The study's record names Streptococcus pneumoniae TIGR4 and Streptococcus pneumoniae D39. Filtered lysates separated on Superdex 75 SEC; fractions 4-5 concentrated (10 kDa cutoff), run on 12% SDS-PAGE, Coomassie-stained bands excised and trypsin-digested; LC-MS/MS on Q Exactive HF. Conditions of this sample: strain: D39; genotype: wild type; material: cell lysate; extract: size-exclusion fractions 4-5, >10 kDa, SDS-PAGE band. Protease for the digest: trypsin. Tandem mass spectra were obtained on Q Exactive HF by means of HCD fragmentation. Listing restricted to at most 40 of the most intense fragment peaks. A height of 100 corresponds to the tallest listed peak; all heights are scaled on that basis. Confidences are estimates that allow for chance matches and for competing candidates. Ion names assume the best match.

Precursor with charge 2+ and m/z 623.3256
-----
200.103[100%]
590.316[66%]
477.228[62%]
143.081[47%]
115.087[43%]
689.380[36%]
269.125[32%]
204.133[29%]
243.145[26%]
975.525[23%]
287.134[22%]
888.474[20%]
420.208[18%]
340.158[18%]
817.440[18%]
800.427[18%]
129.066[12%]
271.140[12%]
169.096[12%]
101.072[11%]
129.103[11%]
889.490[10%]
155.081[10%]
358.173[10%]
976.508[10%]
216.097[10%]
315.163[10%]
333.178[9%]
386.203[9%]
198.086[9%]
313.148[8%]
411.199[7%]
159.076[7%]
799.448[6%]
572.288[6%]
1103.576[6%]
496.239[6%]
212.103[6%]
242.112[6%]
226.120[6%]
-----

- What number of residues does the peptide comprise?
  A total of 14 residues.

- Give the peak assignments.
  204.133 [y2], 333.178 [y3], 420.208 [y4], 477.228 [y5], 590.316 [y6], 689.380 [y7], 817.440 [y8], 888.474 [y9], 975.525 [y10], 1103.576 [y12], 143.081 [b2], 200.103 [b3], 271.140 [b4], 358.173 [b5], 129.103 [y1-18], 315.163 [y3-18], 800.427 [y8-17], 340.158 [b5-18], 411.199 [b6-18], 115.087 [a2], 243.145 [a4], 129.066 [internal AG], 159.076 [internal AS], 198.086 [internal GAS-18], 216.097 [internal GAS], 269.125 [internal SAQ-18], 287.134 [internal SAQ], 386.203 [internal SAQV], 101.072 [imm. Q]

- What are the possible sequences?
  AAGASAQVLGSEGK
Match confidence: near certain, 99%
Other possibilities: n/a